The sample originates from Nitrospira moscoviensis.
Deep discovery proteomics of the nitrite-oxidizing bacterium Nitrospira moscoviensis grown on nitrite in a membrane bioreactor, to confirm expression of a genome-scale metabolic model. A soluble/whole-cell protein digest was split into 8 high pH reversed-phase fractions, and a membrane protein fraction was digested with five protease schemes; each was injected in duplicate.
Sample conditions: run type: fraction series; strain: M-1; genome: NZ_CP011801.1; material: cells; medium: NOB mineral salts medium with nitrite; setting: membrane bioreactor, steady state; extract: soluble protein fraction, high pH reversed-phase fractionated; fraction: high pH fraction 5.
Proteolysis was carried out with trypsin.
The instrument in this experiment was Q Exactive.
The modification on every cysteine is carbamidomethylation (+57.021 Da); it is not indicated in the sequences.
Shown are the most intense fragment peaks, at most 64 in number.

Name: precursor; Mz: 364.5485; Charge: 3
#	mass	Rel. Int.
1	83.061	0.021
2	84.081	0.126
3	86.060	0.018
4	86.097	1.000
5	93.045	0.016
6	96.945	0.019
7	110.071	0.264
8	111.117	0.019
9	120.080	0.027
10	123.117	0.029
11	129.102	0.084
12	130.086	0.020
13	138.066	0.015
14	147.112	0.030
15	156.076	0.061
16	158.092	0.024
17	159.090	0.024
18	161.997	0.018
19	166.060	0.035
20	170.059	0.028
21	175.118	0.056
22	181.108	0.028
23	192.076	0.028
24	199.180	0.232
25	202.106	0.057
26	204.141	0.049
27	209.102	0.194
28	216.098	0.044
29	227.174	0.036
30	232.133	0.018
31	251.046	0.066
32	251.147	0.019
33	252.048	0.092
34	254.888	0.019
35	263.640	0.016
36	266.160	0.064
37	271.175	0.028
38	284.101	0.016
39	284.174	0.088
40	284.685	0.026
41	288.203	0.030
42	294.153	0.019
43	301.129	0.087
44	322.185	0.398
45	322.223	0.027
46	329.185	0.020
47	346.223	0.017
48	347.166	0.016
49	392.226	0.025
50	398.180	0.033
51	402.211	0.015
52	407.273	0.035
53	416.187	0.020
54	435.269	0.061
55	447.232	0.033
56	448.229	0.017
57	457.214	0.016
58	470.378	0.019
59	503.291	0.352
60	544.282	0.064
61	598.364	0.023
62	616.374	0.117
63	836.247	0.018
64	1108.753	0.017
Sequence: AHLILPYHK [high]
Modified residues: none
Monoisotopic mass: 1090.6287 Da
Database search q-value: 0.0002
Protein's organism: Nitrospira moscoviensis
Measured neutral mass: 1090.624 Da
Residues the ladder does not order: A1-H2
Peak labels: 147.112 [y1], 284.174 [y2], 447.232 [y3], 544.282 [y4], 329.185 [y5++], 209.102 [b2], 322.185 [b3], 435.269 [b4], 129.102 [y1-H2O], 130.086 [y1-NH3], 266.160 [y2-H2O], 181.108 [a2], 407.273 [a4], 199.180 [internal-LI-CO], 227.174 [internal-LI], 251.147 [internal-HL], 301.129 [internal-YH], 398.180 [internal-PYH], 84.081 [Imm-K-NH3], 86.097 [Imm-L/I], 110.071 [Imm-H]